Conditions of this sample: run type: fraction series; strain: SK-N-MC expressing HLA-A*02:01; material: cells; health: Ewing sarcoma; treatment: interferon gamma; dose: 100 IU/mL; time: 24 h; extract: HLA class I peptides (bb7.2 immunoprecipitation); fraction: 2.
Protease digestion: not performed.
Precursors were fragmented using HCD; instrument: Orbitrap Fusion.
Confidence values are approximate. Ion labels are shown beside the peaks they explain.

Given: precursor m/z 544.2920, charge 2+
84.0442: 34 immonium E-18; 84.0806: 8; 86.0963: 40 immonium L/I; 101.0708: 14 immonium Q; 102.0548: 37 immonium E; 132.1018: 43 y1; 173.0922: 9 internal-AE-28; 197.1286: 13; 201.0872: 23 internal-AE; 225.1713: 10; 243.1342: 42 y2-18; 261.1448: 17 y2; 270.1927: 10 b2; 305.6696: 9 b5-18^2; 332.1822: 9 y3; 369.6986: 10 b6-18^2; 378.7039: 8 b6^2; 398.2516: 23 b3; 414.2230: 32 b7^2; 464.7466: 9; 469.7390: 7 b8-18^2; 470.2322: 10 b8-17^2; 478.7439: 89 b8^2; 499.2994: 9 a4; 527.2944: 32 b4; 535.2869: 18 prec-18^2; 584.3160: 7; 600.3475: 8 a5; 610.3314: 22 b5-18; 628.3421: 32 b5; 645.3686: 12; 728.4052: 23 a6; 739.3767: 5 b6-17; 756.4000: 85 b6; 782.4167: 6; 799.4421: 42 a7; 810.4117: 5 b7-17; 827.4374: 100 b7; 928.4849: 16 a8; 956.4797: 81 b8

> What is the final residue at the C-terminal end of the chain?
Leucine or isoleucine (L/I)

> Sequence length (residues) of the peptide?
A total of 9 residues.

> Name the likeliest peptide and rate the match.
#1 RIQETQAEL (confident, 99%)

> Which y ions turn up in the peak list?
y1, y2 and y3.